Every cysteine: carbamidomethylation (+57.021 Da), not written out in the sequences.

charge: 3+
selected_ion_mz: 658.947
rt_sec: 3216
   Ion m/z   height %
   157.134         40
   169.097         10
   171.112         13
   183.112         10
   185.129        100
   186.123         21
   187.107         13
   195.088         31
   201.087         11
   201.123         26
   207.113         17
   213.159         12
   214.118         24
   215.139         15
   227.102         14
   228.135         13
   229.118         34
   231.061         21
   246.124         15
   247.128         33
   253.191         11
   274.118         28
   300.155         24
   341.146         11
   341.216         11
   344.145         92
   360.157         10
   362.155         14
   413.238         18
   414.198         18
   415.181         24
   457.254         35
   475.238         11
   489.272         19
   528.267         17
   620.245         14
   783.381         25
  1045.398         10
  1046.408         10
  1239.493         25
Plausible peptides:
1) GHFYGHYDFDPENTLY (prob. 0.35)
2) other (prob. 0.65)
Observed mass: 1973.819 Da
Peak identities:
195.088 → b2
341.146 → b6-H2O++
620.245 → b10++
1239.493 → b10

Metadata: The sample was prepared from Madurella mycetomatis. Sample details: strain: MM55; material: mycelia; treatment: iron limitation; time: 7 days; medium: iron-deplete yeast nitrogen base with glucose and glutamine, pH 6.5; extract: SDS lysate, FASP tryptic digest. Protein cleavage by trypsin. The mass spectrometer used was Q Exactive, with HCD as the fragmentation method.